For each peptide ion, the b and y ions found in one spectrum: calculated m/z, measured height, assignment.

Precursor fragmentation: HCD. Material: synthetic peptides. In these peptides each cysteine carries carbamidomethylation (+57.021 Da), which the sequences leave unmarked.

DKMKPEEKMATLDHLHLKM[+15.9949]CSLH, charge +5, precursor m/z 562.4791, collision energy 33
156.077 (100) (y1)
244.129 (16) (b2)
269.161 (6) (y2)
332.133 (2) (y5 2+)
356.193 (5) (y3)
365.184 (1) (b6 2+)
375.170 (14) (b3)
385.532 (2) (y9 3+)
396.181 (2) (y6 2+)
431.218 (9) (y10 3+)
452.723 (3) (y7 2+)
468.240 (3) (b12 3+)
469.560 (2) (y11 3+)
493.752 (5) (b8 2+)
503.265 (7) (b4)
506.583 (2) (b13 3+)
507.255 (2) (y12 3+)
516.224 (9) (y4)
521.252 (12) (y8 2+)
540.938 (2) (y13 3+)
552.269 (5) (b14 3+)
559.273 (17) (b9 2+)
564.617 (3) (y14 3+)
577.794 (10) (y9 2+)
594.791 (2) (b10 2+)
635.650 (2) (b16 3+)
646.324 (5) (y10 2+)
663.259 (4) (y5)
673.345 (2) (b17 3+)
701.857 (2) (b12 2+)
703.837 (4) (y11 2+)
716.043 (1) (b18 3+)
729.360 (5) (b6)
759.371 (5) (b13 2+)
760.379 (4) (y12 2+)
769.375 (11) (y19 3+)
791.354 (2) (y6)
810.903 (2) (y13 2+)
827.900 (2) (b14 2+)
846.421 (3) (y14 2+)
858.403 (3) (b7)
911.942 (1) (y15 2+)

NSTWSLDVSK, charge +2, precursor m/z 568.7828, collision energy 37
147.113 (22) (y1)
202.082 (45) (b2)
234.145 (65) (y2)
303.130 (6) (b3)
333.213 (39) (y3)
417.721 (1) (y7 2+)
448.240 (39) (y4)
561.324 (28) (y5)
648.356 (100) (y6)
834.436 (54) (y7)
935.483 (21) (y8)
1022.515 (5) (y9)

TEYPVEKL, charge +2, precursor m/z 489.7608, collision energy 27
132.102 (2) (y1)
231.098 (100) (b2)
260.197 (9) (y2)
293.184 (9) (y5 2+)
374.716 (22) (y6 2+)
389.239 (9) (y3)
394.161 (14) (b3)
488.308 (5) (y4)
585.361 (90) (y5)
719.325 (2) (b6)
748.424 (95) (y6)
877.467 (5) (y7)

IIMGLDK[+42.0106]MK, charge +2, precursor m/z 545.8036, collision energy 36
147.113 (3) (y1)
227.175 (33) (b2)
278.153 (8) (y2)
415.237 (2) (b4)
432.720 (1) (y7 2+)
448.259 (26) (y3)
563.286 (21) (y4)
676.370 (9) (y5)
733.391 (55) (y6)
864.432 (100) (y7)
977.516 (12) (y8)

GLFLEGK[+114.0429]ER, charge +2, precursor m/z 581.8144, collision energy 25
171.113 (11) (b2)
175.119 (5) (y1)
304.162 (5) (y2)
318.181 (53) (b3)
366.685 (1) (y5 2+)
423.227 (11) (y6 2+)
431.265 (13) (b4)
496.762 (62) (y7 2+)
546.299 (7) (y3)
553.304 (7) (y8 2+)
560.308 (9) (b5)
603.321 (77) (y4)
617.329 (2) (b6)
732.363 (100) (y5)
845.448 (63) (y6)
859.467 (2) (b7)
988.510 (2) (b8)
992.516 (28) (y7)

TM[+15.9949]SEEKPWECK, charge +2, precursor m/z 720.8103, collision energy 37
147.113 (17) (y1)
249.090 (33) (b2)
307.143 (64) (y2)
336.122 (8) (b3)
424.210 (1) (y6 2+)
436.186 (19) (y3)
465.165 (4) (b4)
553.253 (1) (y8 2+)
594.208 (3) (b5)
596.769 (5) (y9 2+)
622.265 (15) (y4)
719.318 (100) (y5)
847.413 (15) (y6)
976.456 (11) (y7)
1105.498 (5) (y8)
1192.530 (22) (y9)

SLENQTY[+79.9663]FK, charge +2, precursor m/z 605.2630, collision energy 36
147.113 (31) (y1)
201.123 (100) (b2)
294.181 (64) (y2)
330.166 (12) (b3)
444.209 (4) (b4)
537.211 (89) (y3)
572.267 (1) (b5)
638.259 (98) (y4)
766.317 (5) (y5)
880.360 (46) (y6)
1009.403 (20) (y7)

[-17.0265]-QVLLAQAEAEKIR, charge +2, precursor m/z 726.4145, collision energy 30
175.119 (18) (y1)
211.108 (1) (b2)
288.203 (12) (y2)
324.192 (65) (b3)
408.732 (5) (y7 2+)
416.298 (17) (y3)
437.276 (90) (b4)
472.762 (16) (y8 2+)
545.341 (11) (y4)
564.822 (43) (y10 2+)
616.378 (31) (y5)
621.364 (25) (y11 2+)
636.372 (8) (b6)
707.409 (12) (b7)
745.420 (47) (y6)
816.457 (100) (y7)
836.451 (4) (b8)
944.516 (80) (y8)
1015.553 (96) (y9)
1128.637 (15) (y10)
1241.721 (1) (y11)
1277.710 (3) (b12)